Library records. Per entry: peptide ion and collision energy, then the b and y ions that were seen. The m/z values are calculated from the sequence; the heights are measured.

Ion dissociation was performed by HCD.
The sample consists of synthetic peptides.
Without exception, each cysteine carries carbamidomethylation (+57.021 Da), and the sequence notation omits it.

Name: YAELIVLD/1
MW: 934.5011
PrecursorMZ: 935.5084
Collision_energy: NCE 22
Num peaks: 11
235.108 1 b(2)
247.129 2 y(2)
346.197 1 y(3)
364.150 8 b(3)
459.281 5 y(4)
477.234 33 b(4)
572.365 1 y(5)
590.318 63 b(5)
689.387 100 b(6)
701.408 2 y(6)
802.471 42 b(7)

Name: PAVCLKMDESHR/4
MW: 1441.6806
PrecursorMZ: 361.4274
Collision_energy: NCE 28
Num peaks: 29
156.593 14 y(2)^2
169.097 18 b(2)
175.119 27 y(1)
200.109 23 y(3)^2
264.630 3 y(4)^2
268.166 11 b(3)
312.178 26 y(2)
322.143 4 y(5)^2
339.171 1 y(8)^3
387.664 10 y(6)^2
392.515 12 y(9)^3
399.210 25 y(3)
400.712 1 b(7)^2
425.538 13 y(10)^3
428.196 14 b(4)
449.217 6 y(11)^3
451.711 23 y(7)^2
458.225 18 b(8)^2
508.253 17 y(8)^2
522.746 2 b(9)^2
528.253 17 y(4)
541.280 6 b(5)
588.268 100 y(9)^2
637.803 9 y(10)^2
643.279 28 y(5)
669.375 2 b(6)
774.320 31 y(6)
902.415 13 y(7)
1015.499 1 y(8)

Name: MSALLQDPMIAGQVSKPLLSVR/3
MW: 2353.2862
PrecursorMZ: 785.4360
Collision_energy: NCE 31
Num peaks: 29
175.119 7 y(1)
219.080 8 b(2)
290.117 41 b(3)
361.219 6 y(3)
403.201 22 b(4)
474.303 2 y(4)
516.285 6 b(5)
592.362 6 y(11)^2
627.880 10 y(12)^2
644.344 2 b(6)
684.440 31 y(6)
749.942 3 y(14)^2
798.469 100 y(15)^2
812.535 3 y(7)
855.982 38 y(16)^2
899.567 18 y(8)
920.011 41 y(17)^2
976.554 36 y(18)^2
987.464 2 b(9)
997.544 2 b(19)^2
998.636 10 y(9)
1033.096 7 y(19)^2
1068.614 4 y(20)^2
1112.130 4 y(21)^2
1126.694 3 y(10)
1183.716 16 y(11)
1254.753 23 y(12)
1367.837 3 y(13)
1595.930 3 y(15)

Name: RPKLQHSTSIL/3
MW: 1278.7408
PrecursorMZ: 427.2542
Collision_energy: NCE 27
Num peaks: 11
132.102 44 y(1)
245.186 4 y(2)
254.161 2 b(2)
380.732 5 b(6)^2
424.248 8 b(7)^2
474.772 13 b(8)^2
518.288 100 b(9)^2
574.830 43 b(10)^2
623.399 2 b(5)
760.458 3 b(6)
898.499 1 y(8)

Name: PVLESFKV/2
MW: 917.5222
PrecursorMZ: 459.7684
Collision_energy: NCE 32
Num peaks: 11
118.086 26 y(1)
197.128 96 b(2)
246.181 68 y(2)
310.213 12 b(3)
393.250 22 y(3)
439.255 20 b(4)
480.282 29 y(4)
526.287 27 b(5)
609.324 21 y(5)
722.408 100 y(6)
821.477 36 y(7)

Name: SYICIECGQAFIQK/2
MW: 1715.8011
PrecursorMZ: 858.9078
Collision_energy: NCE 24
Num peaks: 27
147.113 15 y(1)
251.103 52 b(2)
275.171 26 y(2)
364.187 28 b(3)
388.255 31 y(3)
524.217 28 b(4)
535.324 24 y(4)
606.361 20 y(5)
637.301 13 b(5)
677.318 33 y(11)^2
733.860 40 y(12)^2
734.420 3 y(6)
766.344 8 b(6)
791.441 31 y(7)
815.392 3 y(13)^2
926.375 4 b(7)
951.472 50 y(8)
983.396 2 b(8)
1080.514 100 y(9)
1111.455 6 b(9)
1182.492 10 b(10)
1193.598 49 y(10)
1329.560 9 b(11)
1353.629 64 y(11)
1442.644 5 b(12)
1466.713 9 y(12)
1570.703 2 b(13)